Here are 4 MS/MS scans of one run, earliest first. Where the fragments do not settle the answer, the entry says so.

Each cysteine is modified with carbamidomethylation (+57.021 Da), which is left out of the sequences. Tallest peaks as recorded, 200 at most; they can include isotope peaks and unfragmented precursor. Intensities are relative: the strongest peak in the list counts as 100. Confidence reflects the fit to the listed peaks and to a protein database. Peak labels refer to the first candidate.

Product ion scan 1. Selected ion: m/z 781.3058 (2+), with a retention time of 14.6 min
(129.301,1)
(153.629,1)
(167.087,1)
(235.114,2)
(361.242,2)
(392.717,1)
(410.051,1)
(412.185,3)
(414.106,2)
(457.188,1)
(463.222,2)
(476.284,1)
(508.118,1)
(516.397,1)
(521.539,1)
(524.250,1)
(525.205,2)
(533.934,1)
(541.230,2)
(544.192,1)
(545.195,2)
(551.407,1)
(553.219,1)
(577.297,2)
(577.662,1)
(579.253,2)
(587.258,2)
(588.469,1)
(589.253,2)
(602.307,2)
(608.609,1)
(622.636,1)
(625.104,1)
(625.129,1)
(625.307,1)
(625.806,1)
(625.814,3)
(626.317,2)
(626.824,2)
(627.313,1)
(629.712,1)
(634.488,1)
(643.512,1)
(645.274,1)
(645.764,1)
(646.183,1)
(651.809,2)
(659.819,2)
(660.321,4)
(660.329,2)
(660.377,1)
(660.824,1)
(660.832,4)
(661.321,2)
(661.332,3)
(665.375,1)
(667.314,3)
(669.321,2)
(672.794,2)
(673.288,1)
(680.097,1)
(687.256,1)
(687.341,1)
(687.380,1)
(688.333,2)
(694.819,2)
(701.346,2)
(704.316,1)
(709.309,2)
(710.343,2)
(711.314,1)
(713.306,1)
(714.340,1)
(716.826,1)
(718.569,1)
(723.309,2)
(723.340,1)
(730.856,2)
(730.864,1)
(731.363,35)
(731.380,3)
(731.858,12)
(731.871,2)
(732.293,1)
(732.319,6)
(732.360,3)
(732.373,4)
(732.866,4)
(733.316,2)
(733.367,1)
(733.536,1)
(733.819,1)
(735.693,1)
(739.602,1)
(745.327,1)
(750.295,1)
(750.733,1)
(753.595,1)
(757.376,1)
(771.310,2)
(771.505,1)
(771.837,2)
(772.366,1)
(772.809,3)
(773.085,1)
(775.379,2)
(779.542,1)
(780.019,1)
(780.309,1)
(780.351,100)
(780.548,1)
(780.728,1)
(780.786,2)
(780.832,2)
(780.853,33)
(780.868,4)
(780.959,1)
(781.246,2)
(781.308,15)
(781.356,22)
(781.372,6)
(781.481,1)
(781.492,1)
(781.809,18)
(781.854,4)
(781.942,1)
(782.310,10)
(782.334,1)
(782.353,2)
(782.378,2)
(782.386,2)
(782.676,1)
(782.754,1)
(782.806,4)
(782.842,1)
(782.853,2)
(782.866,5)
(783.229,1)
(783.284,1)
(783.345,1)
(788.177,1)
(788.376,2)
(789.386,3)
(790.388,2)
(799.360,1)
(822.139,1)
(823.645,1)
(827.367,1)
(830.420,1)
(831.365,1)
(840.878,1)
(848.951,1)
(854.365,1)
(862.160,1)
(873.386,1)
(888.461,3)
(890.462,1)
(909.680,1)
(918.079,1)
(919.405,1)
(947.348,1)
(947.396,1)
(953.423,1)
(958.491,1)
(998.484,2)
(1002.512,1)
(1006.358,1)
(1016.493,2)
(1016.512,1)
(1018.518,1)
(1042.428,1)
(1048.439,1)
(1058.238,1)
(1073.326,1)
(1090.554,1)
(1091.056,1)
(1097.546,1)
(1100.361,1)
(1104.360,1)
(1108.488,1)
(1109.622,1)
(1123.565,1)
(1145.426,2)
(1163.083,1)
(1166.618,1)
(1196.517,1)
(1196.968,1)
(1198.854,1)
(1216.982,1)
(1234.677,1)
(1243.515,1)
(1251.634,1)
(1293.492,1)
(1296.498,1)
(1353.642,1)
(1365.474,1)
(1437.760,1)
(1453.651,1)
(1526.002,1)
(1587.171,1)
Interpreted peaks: {"361.24": "y3", "723.34": "y6", "947.35": "y8", "553.22": "y10²⁺", "1293.49": "y12", "457.19": "b4", "1108.49": "y11-H3PO4", "732.32": "p-H3PO4²⁺", "781.31": "p²⁺"}
ID: MHSTGTGS[Phospho]SCDLTK (60%); else MHSTGTGSS[Phospho]CDLTK (20%); else MHSTGT[Phospho]GSSCDLTK (10%)
The site of the modification is ambiguous.

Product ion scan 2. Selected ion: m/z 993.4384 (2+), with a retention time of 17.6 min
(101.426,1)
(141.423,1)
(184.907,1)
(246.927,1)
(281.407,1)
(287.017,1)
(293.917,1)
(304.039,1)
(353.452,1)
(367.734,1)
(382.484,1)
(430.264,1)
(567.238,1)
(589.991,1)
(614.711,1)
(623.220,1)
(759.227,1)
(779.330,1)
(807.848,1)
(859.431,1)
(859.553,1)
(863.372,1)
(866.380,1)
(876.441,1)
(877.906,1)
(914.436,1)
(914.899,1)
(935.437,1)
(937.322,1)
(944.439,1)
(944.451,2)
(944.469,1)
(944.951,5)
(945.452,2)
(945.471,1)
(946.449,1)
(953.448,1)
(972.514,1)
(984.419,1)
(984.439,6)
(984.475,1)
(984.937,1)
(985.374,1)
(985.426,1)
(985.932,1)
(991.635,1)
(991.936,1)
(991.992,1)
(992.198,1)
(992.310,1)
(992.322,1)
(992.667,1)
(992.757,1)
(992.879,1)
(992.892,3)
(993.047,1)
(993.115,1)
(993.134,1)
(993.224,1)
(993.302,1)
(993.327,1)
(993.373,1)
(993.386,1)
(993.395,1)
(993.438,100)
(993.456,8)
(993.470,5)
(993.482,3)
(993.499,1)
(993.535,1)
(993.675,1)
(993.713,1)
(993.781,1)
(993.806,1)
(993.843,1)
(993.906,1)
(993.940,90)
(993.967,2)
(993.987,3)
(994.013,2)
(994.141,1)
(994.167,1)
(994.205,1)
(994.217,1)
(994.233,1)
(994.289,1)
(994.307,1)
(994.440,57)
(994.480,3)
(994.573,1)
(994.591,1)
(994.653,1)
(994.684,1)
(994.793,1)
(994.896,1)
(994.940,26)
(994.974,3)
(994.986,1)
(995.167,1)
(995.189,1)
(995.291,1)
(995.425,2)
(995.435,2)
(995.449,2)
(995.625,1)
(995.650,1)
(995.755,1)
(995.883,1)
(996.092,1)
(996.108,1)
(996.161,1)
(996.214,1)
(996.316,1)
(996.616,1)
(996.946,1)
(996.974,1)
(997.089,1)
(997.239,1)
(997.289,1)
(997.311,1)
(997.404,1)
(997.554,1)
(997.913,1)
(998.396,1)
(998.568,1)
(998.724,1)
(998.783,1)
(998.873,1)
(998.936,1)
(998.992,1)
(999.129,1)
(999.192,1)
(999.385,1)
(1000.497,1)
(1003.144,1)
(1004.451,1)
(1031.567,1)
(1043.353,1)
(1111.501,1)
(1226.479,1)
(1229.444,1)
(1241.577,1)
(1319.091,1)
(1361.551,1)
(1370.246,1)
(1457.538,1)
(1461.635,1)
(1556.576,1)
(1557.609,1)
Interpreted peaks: {"430.26": "y4", "1111.50": "y10", "1457.54": "b14", "1556.58": "b15", "944.45": "p-H3PO4²⁺", "984.44": "p-H2O²⁺", "993.44": "p²⁺", "984.94": "p-H2O²⁺ M+1"}
ID: ASPSCSSPTRDS[Phospho]SGVPVSK (15%); else ASPSCSS[Phospho]PTRDSSGVPVSK (10%); else ASPSCS[Phospho]SPTRDSSGVPVSK (10%); else AS[Phospho]PSCSSPTRDSSGVPVSK (10%)
The site of the modification is ambiguous.

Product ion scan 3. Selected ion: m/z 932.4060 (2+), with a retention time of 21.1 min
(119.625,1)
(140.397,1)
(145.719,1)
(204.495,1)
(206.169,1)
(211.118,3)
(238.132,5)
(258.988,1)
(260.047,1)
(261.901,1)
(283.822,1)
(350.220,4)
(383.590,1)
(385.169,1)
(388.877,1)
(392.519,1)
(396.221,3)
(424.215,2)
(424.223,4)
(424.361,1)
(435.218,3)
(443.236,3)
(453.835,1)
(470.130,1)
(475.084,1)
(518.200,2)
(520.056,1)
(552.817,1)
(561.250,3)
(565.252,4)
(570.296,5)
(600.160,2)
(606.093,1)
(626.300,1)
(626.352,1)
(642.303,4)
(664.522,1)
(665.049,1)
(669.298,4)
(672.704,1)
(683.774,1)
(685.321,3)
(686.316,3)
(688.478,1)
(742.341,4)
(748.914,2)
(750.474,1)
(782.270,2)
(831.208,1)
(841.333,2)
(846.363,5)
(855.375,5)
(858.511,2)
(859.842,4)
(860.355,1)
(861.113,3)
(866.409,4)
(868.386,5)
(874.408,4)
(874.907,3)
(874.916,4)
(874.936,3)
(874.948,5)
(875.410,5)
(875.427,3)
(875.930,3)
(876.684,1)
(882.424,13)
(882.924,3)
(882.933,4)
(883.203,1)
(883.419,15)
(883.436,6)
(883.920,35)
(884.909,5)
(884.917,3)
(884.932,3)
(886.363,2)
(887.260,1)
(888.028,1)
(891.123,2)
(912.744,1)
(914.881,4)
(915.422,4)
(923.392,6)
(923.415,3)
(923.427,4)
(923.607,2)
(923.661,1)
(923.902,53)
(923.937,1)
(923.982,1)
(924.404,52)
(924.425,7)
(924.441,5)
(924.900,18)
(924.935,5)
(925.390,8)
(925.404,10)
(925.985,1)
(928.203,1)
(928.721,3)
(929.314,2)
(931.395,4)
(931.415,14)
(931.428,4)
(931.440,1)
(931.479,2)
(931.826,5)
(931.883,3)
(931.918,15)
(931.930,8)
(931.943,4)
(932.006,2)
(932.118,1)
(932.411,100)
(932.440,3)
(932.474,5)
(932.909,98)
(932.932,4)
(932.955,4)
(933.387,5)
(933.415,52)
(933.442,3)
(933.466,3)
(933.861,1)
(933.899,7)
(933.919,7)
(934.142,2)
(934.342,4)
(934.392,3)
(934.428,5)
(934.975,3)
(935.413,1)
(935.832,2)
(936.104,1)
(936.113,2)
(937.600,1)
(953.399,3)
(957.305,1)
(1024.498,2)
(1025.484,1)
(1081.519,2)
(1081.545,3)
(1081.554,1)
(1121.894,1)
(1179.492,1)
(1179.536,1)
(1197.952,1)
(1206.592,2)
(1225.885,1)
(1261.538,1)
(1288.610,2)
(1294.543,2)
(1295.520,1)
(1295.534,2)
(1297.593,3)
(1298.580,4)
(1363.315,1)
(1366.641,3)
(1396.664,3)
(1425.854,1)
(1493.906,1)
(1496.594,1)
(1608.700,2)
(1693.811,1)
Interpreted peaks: {"435.22": "y4", "953.40": "y8", "1179.49": "y10", "1294.54": "y11", "868.39": "y15²⁺", "570.30": "b5", "685.32": "b6", "1024.50": "b9", "742.34": "y7-H3PO4", "935.41": "y8-H2O", "1081.52": "y10-H3PO4", "1396.66": "y13-H3PO4", "424.22": "b4-NH3", "883.42": "p-H3PO4²⁺", "923.42": "p-H2O²⁺", "923.90": "p-NH3²⁺", "932.41": "p²⁺", "924.40": "p-NH3²⁺ M+1", "924.90": "p-NH3²⁺ M+2", "925.40": "p-NH3²⁺ M+3", "932.91": "p²⁺ M+1"}
ID: QQIAEDPELTHS[Phospho]SSNK (55%); else QQIAEDPELT[Phospho]HSSSNK (15%); else QQIAEDPELTHSSS[Phospho]NK (10%); else QQIAEDPELTHSS[Phospho]SNK (10%)
The site of the modification is ambiguous.

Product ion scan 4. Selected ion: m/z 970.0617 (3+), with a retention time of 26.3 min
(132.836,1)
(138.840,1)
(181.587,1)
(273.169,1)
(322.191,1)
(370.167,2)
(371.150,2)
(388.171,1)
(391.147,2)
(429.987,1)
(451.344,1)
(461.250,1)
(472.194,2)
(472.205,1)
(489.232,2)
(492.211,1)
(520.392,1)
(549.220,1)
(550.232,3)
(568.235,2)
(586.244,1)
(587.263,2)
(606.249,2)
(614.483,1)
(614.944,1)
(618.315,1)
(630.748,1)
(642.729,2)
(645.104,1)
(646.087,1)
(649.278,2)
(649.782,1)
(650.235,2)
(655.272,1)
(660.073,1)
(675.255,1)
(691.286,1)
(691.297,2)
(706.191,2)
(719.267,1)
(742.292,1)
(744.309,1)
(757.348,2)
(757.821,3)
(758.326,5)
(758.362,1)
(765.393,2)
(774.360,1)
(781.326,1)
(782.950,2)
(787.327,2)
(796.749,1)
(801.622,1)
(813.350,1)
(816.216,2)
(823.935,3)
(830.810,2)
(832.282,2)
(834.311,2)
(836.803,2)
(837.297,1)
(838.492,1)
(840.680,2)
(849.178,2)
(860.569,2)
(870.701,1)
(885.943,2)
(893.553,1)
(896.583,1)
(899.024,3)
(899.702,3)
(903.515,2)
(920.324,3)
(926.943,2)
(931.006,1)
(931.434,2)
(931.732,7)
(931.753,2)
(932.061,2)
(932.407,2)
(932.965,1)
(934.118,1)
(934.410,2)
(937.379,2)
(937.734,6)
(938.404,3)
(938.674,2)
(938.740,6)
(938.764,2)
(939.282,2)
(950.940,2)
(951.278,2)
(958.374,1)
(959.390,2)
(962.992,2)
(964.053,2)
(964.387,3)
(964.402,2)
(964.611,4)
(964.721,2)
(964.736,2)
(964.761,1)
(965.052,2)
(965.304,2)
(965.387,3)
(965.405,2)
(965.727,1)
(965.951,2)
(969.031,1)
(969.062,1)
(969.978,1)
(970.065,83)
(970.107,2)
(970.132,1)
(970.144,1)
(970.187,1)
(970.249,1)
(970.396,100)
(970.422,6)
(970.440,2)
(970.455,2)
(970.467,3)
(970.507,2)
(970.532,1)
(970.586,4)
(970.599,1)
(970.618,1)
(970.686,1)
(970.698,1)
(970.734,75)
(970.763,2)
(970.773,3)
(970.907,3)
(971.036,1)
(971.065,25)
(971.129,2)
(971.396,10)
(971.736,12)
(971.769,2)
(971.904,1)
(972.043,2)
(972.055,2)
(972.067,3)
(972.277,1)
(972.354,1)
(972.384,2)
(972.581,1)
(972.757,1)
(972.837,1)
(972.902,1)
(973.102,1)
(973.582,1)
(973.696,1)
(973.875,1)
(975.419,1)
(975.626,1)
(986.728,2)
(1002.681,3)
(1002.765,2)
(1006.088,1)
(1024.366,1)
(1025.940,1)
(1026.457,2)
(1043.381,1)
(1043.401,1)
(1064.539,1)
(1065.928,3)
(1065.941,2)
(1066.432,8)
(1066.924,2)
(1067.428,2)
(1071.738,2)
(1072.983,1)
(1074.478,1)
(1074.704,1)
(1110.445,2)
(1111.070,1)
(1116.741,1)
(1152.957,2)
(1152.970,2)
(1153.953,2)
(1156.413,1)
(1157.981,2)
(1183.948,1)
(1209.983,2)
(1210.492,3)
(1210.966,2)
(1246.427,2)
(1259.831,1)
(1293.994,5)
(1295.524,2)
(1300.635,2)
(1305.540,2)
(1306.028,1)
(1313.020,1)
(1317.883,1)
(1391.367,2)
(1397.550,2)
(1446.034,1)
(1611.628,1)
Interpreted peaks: {"322.19": "y2", "549.22": "y9²⁺", "973.88": "y16²⁺", "1065.93": "y18²⁺", "1152.96": "y20²⁺", "1209.98": "y21²⁺", "691.30": "b7", "1293.99": "b24²⁺", "965.39": "y16-NH3²⁺", "1295.52": "y23-NH3²⁺", "371.15": "b4-H2O", "472.21": "b5-H2O", "586.24": "b6-H2O", "1183.95": "b22-H2O²⁺", "964.05": "p-H2O³⁺", "970.07": "p³⁺", "964.39": "p-H2O³⁺ M+1", "964.72": "p-H2O³⁺ M+2", "965.05": "p-H2O³⁺ M+3", "1210.49": "y21²⁺ M+1"}
ID: VDSSTNSSPSPQQSES[Phospho]LS[Phospho]PAHTSDFR (10%); else VDSSTNSSPSPQQS[Phospho]ESLS[Phospho]PAHTSDFR (10%); else VDSSTNSSPSPQQSESLS[Phospho]PAHTS[Phospho]DFR (5%); else VDSSTNSSPS[Phospho]PQQSESLS[Phospho]PAHTSDFR (5%)
The site of the modification is ambiguous.

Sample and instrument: The material is from Homo sapiens. Sample conditions: strain: HEK293T; material: cell lysate; extract: TiO2 phosphopeptide enrichment. Protease for the digest: trypsin.